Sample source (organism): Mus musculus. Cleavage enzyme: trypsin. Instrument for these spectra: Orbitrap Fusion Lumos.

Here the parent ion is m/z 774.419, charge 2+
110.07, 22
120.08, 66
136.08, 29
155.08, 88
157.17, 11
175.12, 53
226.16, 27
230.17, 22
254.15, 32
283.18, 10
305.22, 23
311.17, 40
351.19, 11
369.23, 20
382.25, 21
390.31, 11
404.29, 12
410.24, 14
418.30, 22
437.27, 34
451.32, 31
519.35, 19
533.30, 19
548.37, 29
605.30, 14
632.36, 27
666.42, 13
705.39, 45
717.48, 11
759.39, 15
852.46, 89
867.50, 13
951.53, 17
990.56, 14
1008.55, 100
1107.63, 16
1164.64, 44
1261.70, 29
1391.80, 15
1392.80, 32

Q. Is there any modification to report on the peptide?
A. Reportable modification: yes; acetylation on the N-terminus.

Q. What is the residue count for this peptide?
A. It contains 15 residues.

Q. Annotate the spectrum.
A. imm(F) (120.08), y1 (175.12), int. PGV (254.15), int. PGVG (311.17), int. PGVGV (410.24), y7 (705.39), y8 (852.46), y9 (951.53), y10 (1008.55), y12 (1164.64), y13 (1261.70)

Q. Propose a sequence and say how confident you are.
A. (ac)-MLPGVGVFGTSLTAR (very high, 99%)

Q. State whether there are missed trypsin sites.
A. No, none.

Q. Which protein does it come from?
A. Glucose-fructose oxidoreductase domain-containing protein 1 (Gfod1, Q3UHD2), residues 1 to 15.

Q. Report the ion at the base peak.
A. You are looking at y10 at m/z 1008.55, which corresponds to the last 10 residues (GVFGTSLTAR), charge 1+.